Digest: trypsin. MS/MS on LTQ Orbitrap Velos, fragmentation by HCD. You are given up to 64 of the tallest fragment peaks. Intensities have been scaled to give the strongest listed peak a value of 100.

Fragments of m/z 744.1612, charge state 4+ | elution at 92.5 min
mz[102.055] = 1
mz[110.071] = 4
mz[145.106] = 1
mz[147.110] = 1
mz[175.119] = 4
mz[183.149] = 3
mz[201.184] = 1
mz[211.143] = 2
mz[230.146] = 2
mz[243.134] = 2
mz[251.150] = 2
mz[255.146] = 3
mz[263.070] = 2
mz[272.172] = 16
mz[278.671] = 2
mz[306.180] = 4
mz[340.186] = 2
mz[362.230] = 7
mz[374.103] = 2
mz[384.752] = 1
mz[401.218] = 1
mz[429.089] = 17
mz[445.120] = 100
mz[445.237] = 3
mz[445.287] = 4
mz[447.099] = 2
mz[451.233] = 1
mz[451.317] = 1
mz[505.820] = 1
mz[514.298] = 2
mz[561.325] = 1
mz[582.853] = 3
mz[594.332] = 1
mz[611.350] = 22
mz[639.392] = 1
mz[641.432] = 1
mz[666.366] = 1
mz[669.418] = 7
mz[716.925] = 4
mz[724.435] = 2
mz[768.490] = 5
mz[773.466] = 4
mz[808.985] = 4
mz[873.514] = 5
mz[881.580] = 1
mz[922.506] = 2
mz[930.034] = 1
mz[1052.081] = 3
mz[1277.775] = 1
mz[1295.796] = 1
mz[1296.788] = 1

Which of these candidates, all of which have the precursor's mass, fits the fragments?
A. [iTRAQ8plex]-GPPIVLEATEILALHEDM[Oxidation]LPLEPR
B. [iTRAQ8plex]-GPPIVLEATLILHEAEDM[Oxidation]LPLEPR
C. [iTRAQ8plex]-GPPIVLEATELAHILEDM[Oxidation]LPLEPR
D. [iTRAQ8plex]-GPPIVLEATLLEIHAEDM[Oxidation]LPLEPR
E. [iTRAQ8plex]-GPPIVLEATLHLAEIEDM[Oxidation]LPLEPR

Option E, [iTRAQ8plex]-GPPIVLEATLHLAEIEDM[Oxidation]LPLEPR.

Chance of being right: 99%
Annotation: 175.119 -> y(1); 272.172 -> y(2); 401.218 -> y(3); 514.298 -> y(4); 611.350 -> y(5); 306.180 -> y(5)^2+; 724.435 -> y(6); 362.230 -> b(1); 669.418 -> b(4); 768.490 -> b(5); 881.580 -> b(6); 1295.796 -> b(10); 716.925 -> b(11)^2+; 773.466 -> b(12)^2+; 808.985 -> b(13)^2+; 873.514 -> b(14)^2+; 930.034 -> b(15)^2+; 1052.081 -> b(17)^2+; 255.146 -> y(2)-NH3; 594.332 -> y(5)-NH3; 922.506 -> y(8)-CH4SO; 1277.775 -> b(10)-H2O; 641.432 -> a(4); 340.186 -> internal PLE; 451.233 -> internal HLAE; 102.055 -> immonium E; 110.071 -> immonium H; 1296.788 -> b(10) isotope